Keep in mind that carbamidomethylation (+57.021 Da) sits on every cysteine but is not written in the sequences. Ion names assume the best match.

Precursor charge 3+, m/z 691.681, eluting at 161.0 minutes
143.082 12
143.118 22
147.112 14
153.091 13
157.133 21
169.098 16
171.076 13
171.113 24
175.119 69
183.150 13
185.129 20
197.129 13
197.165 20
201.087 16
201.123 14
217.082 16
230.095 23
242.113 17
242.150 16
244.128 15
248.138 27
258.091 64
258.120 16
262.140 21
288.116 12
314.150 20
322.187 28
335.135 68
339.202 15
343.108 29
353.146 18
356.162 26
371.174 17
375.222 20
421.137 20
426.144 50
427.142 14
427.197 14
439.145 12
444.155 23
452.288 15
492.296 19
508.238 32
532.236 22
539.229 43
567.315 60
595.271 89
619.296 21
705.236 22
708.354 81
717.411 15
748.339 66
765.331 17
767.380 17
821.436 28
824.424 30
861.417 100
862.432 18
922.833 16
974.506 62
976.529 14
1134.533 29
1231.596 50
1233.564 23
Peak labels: 147.112 = y1, 242.150 = int(ALG), 244.128 = y2-H2O, 248.138 = a2, 258.120 = b2-H2O, 262.140 = y2, 339.202 = int(PALG), 356.162 = b3-NH3, 371.174 = int(PCL), 375.222 = y3, 427.197 = b4-NH3, 452.288 = int(PALGL), 567.315 = int(PALGLD), 619.296 = y5, 748.339 = y6, 824.424 = b8-H2O, 861.417 = y7, 974.506 = y8, 1134.533 = y9, 1231.596 = y10
Top candidate: QFPALGLDPCLLEDELDK - 0.99
Chemical formula: C92H145N21O31S; Theoretical neutral mass: 2072.0136 Da; Explained intensity: 35%; Bond coverage: 9 of 17; Protein's organism: Mus musculus; Precursor neutral mass: 2072.021 Da

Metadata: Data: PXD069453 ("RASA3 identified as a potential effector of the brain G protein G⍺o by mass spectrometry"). Sample species: Mus musculus. Experimental condition: material: whole brain lysate immunoprecipitate; treatment: anti-Gαo IP, GTPγS; dose: 100 µM nucleotide; extract: gel plug in-gel tryptic digest. enzyme=trypsin. Instrument = Q Exactive Plus; fragmentation = HCD.